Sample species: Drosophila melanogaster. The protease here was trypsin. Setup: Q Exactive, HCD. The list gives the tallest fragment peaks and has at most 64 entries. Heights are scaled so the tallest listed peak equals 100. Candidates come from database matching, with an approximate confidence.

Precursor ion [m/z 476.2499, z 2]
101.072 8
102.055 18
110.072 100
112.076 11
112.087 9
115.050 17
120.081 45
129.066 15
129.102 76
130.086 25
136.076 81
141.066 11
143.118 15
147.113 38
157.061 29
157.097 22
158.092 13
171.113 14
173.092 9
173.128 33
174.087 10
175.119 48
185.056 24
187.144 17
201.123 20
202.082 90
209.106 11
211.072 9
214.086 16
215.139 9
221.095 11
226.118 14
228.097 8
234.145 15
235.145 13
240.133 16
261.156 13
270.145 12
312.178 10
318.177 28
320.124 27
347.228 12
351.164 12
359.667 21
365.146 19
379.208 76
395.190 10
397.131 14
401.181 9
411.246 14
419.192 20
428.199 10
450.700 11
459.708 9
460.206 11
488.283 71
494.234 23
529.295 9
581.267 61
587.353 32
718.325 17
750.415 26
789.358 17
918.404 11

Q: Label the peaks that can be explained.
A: y1-H2O = 129.102 | y1-NH3 = 130.086 | imm. Y = 136.076 | y1 = 147.113 | a2 = 174.087 | b2-NH3 = 185.056 | b2 = 202.082 | y2 = 261.156 | y3 = 318.177 | b3 = 365.146 | y5 = 488.283 | y6 = 587.353 | y7 = 750.415

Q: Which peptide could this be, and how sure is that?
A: SNYVGLGNK
Reliability: 99%
Alternative assignments: none in contention

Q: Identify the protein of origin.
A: RH03791p (CG4887, Q8SZM4), residues 971 to 979 (not unique: other genes encoding it, 1).

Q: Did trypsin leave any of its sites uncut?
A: None.

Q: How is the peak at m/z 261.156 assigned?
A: mz=261.156; ion=y2; description=the last 2 residues (NK), charge 1+

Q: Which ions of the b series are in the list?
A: b2 and b3.